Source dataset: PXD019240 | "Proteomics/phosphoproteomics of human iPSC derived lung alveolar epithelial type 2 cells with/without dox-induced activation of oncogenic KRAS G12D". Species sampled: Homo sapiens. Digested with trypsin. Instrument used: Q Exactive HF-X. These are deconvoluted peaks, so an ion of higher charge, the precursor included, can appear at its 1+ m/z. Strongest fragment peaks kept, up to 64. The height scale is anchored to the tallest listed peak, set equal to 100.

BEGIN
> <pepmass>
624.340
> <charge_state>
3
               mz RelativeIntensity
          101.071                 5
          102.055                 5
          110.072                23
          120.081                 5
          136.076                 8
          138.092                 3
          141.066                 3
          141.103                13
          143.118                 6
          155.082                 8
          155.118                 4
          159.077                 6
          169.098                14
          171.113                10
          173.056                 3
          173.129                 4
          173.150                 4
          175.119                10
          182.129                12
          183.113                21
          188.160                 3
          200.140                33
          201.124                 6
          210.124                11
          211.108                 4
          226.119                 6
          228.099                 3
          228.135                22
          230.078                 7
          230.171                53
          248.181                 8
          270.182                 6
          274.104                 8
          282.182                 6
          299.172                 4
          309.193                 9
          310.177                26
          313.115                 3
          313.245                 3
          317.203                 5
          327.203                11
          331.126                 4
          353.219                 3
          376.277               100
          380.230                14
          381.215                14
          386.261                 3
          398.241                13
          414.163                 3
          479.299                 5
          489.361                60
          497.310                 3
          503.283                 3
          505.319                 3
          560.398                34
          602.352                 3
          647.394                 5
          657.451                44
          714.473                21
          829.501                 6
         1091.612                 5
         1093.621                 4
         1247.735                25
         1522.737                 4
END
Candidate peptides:
1) QVVAVTGDGTNDGPALK(+229.16) (0.99)
Calculated mass: 1869.9999 Da | Backbone bonds with an ion: 10 of 16
Labelled peaks: 376.28: y(1), 489.36: y(2), 560.40: y(3), 657.45: y(4), 714.47: y(5), 829.50: y(6), 228.14: b(2), 327.20: b(3), 398.24: b(4), 497.31: b(5), 210.12: b(2)-H2O, 211.11: b(2)-NH3, 309.19: b(3)-H2O, 310.18: b(3)-NH3, 380.23: b(4)-H2O, 381.22: b(4)-NH3, 479.30: b(5)-H2O, 101.07: a(1), 200.14: a(2), 141.07: internal-TG-H2O, 141.10: internal-PA-CO, 143.12: internal-VA-CO, 155.08: internal-GP, 159.08: internal-TG, 169.10: internal-PA, 171.11: internal-VA, 173.06: internal-GD, 173.13: internal-VT-CO, 183.11: internal-VT-H2O, 201.12: internal-VT, 226.12: internal-GPA, 230.08: internal-ND, 270.18: internal-VVA, 274.10: internal-TGD, 282.18: internal-PAL, 313.12: internal-TND-H2O, 331.13: internal-TND, 230.17: whole tag